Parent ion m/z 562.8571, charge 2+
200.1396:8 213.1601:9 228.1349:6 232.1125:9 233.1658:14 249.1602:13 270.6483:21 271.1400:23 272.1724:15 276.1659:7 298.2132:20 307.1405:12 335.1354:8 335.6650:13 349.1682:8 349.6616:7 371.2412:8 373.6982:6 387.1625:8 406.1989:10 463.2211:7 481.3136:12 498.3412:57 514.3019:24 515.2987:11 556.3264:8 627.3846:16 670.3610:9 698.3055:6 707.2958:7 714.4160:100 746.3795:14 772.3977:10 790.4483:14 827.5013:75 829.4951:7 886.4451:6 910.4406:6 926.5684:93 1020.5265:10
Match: VVVISEPIIR
Posterior probability: 0.99
Formula: C52H93N13O14
Error: +2.8 ppm
Share of listed intensity explained: 53%
Cleavages seen: 5 of 9
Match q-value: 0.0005
From protein: Limbic system-associated membrane protein-like isoform X1 (LOC128202463, A0ABM3N5L5)
Protein positions: 156-165
Organism: Galleria mellonella
Precursor neutral mass: 1123.700 Da
Residues whose order the peaks leave open: P7-R10
Fragment annotation: y6 at 714.4160; y8 at 926.5684; y7 at 827.5013; y4 at 498.3412; b3 at 298.2132; y5 at 627.3846; y4-NH3 at 481.3136; internal VI at 213.1601

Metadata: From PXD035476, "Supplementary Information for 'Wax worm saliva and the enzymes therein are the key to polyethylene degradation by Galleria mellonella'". This one is from Galleria mellonella. Digestion: trypsin. These spectra were measured on Q Exactive HF.